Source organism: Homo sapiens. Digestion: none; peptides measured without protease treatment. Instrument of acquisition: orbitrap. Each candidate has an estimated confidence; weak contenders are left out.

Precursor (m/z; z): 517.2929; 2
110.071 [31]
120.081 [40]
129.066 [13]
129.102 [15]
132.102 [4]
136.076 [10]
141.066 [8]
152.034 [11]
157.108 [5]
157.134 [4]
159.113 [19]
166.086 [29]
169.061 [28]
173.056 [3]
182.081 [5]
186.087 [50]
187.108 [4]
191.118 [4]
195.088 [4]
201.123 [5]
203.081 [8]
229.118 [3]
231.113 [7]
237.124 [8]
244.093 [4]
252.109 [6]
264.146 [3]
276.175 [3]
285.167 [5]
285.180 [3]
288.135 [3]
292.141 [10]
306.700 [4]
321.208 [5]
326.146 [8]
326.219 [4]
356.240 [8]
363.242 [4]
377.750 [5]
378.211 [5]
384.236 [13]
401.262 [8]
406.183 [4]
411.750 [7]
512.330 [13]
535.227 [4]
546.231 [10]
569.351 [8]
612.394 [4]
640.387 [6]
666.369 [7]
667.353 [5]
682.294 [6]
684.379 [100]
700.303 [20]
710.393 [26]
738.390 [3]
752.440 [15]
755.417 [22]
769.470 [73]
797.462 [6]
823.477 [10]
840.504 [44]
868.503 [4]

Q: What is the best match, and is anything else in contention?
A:
1. RQVKGDLAF (secure)

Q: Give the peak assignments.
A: 684.379 b6; 769.470 a7; 840.504 a8; 120.081 imm(F); 166.086 y1; 384.236 b3; 512.330 b4; 356.240 a3; 237.124 y2; 569.351 b5; 666.369 b6-H2O; 797.462 b7; 285.167 b2; 667.353 b6-NH3; 868.503 b8; 285.180 b5++; 276.175 b5-H2O++

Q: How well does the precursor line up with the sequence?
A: Theoretical m/z 517.2931; mass error -0.4 ppm.

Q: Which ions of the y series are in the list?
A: y1 and y2.

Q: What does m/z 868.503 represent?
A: m/z 868.503 is identified as b8, representing the first 8 residues (RQVKGDLA), charge 1+.

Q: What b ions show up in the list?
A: b2, b3, b4, b5, b6, b7 and b8.